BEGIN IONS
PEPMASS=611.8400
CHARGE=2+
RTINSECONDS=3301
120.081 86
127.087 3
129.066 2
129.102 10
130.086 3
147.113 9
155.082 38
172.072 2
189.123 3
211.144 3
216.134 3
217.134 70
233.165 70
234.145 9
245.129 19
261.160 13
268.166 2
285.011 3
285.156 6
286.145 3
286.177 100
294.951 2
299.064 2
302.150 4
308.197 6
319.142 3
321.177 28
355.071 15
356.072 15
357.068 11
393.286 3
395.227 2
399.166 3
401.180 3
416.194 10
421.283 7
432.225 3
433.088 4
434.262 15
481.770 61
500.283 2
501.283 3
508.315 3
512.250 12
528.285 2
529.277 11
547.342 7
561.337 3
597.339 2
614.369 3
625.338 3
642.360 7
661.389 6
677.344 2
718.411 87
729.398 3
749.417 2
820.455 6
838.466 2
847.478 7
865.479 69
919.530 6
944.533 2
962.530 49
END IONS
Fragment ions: 147.113: y1, 234.145: y2, 321.177: y3, 434.262: y4, 547.342: y5, 661.389: y6, 718.411: y7, 865.479: y8, 962.530: y9, 481.770: y9^2, 261.160: b2, 129.102: y1-H2O, 130.086: y1-NH3, 216.134: y2-H2O, 233.165: a2, 172.072: internal GN, 211.144: internal LP, 217.134: internal PF-CO, 245.129: internal PF, 285.156: internal GNI, 302.150: internal PFG, 319.142: internal FGN, 416.194: internal PFGN, 432.225: internal FGNI, 529.277: internal PFGNI, 642.360: internal PFGNII, 120.081: F immonium
Plausible peptides:
* FLPFGNIISSK (0.90)
Monoisotopic mass: 1221.6758 Da; Intensity explained: 69%; Backbone bonds with an ion: 9 of 10; Organism: Homo sapiens; Order not fixed by the main ion series: F1-L2

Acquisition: The specimen is from Homo sapiens. Which fragmentation method? HCD.